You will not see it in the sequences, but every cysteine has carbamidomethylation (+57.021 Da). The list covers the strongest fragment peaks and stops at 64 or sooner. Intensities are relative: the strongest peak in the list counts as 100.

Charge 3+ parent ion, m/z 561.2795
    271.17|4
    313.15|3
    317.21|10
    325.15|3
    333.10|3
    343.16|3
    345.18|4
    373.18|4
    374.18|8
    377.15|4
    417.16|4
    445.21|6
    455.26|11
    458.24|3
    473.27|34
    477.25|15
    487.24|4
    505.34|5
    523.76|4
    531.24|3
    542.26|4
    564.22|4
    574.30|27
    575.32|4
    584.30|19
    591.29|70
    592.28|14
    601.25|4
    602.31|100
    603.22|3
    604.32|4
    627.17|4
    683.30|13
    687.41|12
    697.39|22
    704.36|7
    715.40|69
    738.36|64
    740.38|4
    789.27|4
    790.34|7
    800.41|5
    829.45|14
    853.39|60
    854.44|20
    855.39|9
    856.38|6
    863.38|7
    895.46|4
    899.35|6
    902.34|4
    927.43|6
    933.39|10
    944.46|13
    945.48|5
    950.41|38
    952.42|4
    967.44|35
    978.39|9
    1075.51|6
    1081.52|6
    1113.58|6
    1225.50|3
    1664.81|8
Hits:
1. KTSGVELNDFNCGLK (confident, 99%)
PTMs: only the fixed ones
Chemical formula: C71H116N20O25S
Calculated mass: 1680.8141 Da
Precursor error: +1.5 ppm
Matched intensity: 68%
Residues whose order the peaks leave open: K1-V5, G13-K15
Annotation:
    271.17|4 "?"
    313.15|3 "?"
    317.21|10 "y3+"
    325.15|3 "?"
    333.10|3 "?"
    343.16|3 "int LND"
    345.18|4 "int TSGV"
    373.18|4 "?"
    374.18|8 "?"
    377.15|4 "?"
    417.16|4 "?"
    445.21|6 "?"
    455.26|11 "b5-H2O+"
    458.24|3 "?"
    473.27|34 "b5+"
    477.25|15 "y4+"
    487.24|4 "?"
    505.34|5 "?"
    523.76|4 "?"
    531.24|3 "?"
    542.26|4 "?"
    564.22|4 "?"
    574.30|27 "?"
    575.32|4 "?"
    584.30|19 "b6-H2O+"
    591.29|70 "y5+"
    592.28|14 "?"
    601.25|4 "?"
    602.31|100 "b6+"
    603.22|3 "?"
    604.32|4 "?"
    627.17|4 "?"
    683.30|13 "b12++"
    687.41|12 "?"
    697.39|22 "b7-H2O+"
    704.36|7 "?"
    715.40|69 "b7+"
    738.36|64 "y6+"
    740.38|4 "?"
    789.27|4 "?"
    790.34|7 "?"
    800.41|5 "?"
    829.45|14 "b8+"
    853.39|60 "y7+"
    854.44|20 "?"
    855.39|9 "?"
    856.38|6 "?"
    863.38|7 "?"
    895.46|4 "?"
    899.35|6 "?"
    902.34|4 "?"
    927.43|6 "b9-NH3+"
    933.39|10 "?"
    944.46|13 "b9+"
    945.48|5 "?"
    950.41|38 "y8-NH3+"
    952.42|4 "?"
    967.44|35 "y8+"
    978.39|9 "?"
    1075.51|6 "?"
    1081.52|6 "?"
    1113.58|6 "?"
    1225.50|3 "?"
    1664.81|8 "?"

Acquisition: The origin of the sample is Flavobacterium johnsoniae. Outer membrane fractions of Flavobacterium johnsoniae wild type and lolA1 or lolB1 deletion strains grown in rich CYE medium were compared by label-free proteomics. The aim was to see which outer membrane proteins and lipoproteins, especially gliding and Type IX secretion components, depend on LolA1 and LolB1. Enzymatic digestion was performed using trypsin. Acquisition instrument: timsTOF Pro.